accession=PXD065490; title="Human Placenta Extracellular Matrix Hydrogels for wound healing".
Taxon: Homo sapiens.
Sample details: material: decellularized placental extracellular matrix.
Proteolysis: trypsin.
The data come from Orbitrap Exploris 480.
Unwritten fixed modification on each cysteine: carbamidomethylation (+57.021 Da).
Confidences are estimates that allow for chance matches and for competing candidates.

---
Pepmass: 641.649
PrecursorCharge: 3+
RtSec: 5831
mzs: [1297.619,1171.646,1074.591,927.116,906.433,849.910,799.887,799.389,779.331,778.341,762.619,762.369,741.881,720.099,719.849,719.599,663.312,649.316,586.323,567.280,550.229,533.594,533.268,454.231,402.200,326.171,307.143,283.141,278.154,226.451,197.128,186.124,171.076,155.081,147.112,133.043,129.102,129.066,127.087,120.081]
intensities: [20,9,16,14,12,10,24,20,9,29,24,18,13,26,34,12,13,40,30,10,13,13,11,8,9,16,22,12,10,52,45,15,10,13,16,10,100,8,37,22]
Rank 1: EITN[Ammonia-loss]GKPFFKDINECK
ID confidence: moderate
Alternatives: none found
Ions assigned: 147.112 y1 | 307.143 y2 | 550.229 y4 | 663.312 y5 | 778.341 y6 | 906.433 y7 | 1297.619 y10 | 649.316 y10++ | 129.102 y1-H2O | 326.171 b3-H2O | 799.887 b14-H2O++ | 283.141 N[Ammonia-loss]GK internal | 120.081 imm(F) | 133.043 imm(C(cam))